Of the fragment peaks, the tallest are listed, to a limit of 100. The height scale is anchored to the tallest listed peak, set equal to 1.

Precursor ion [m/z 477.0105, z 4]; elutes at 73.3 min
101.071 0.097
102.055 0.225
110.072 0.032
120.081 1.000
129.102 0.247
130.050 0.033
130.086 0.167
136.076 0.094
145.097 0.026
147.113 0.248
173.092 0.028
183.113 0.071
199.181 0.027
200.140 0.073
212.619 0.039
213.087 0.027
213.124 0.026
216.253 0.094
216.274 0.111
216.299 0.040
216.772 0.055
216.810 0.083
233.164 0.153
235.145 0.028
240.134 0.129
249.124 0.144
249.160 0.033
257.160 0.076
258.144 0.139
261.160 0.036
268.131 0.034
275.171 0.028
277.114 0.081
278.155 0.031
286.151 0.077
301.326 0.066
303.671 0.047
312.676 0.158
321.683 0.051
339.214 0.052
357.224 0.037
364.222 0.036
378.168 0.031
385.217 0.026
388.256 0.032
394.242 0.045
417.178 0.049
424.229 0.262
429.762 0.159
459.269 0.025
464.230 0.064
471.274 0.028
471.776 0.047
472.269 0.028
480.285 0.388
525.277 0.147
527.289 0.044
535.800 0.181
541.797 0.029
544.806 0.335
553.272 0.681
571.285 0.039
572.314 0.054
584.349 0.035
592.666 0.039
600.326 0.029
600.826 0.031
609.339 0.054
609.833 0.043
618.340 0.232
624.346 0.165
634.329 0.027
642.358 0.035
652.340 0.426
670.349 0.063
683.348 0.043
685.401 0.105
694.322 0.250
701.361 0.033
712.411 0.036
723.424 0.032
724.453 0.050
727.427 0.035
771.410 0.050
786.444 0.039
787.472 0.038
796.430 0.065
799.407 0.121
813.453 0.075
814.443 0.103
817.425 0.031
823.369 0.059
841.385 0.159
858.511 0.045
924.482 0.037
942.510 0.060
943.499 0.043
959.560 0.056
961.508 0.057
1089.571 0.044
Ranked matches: {"EGVREVFETATRAALQK": "near certain, 99%"}
Modifications: none; Calculated monoisotopic mass: 1904.0116 Da; Intensity explained: 60%; Organism: Mus musculus; Observed mass: 1904.013 Da; Residues the ladder does not order: G2-E5, T11-A14
Annotation: 147.113 -> y(1); 275.171 -> y(2); 388.256 -> y(3); 787.472 -> y(7); 394.242 -> y(7)²⁺; 858.511 -> y(8); 429.762 -> y(8)²⁺; 959.560 -> y(9); 480.285 -> y(9)²⁺; 544.806 -> y(10)²⁺; 618.340 -> y(11)²⁺; 592.666 -> y(16)³⁺; 571.285 -> b(5); 670.349 -> b(6); 817.425 -> b(7); 129.102 -> y(1)-H2O; 130.086 -> y(1)-NH3; 257.160 -> y(2)-H2O; 471.274 -> y(9)-H2O²⁺; 471.776 -> y(9)-NH3²⁺; 535.800 -> y(10)-H2O²⁺; 609.339 -> y(11)-H2O²⁺; 609.833 -> y(11)-NH3²⁺; 268.131 -> b(3)-H2O; 424.229 -> b(4)-H2O; 212.619 -> b(4)-H2O²⁺; 553.272 -> b(5)-H2O; 652.340 -> b(6)-H2O; 799.407 -> b(7)-H2O; 102.055 -> a(1); 258.144 -> a(3); 642.358 -> a(6); 145.097 -> int(TA-CO); 173.092 -> int(TA); 286.151 -> int(RE); 378.168 -> int(FET); 385.217 -> int(VRE); 101.071 -> imm Q; 120.081 -> imm F

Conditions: The biological material was derived from Mus musculus. The sample: strain: C57BL/10J; extract: SDS lysate, MED FASP LysC and trypsin digest. Peptides were generated by digestion with trypsin. How were the spectra acquired? On Q Exactive HF, using HCD.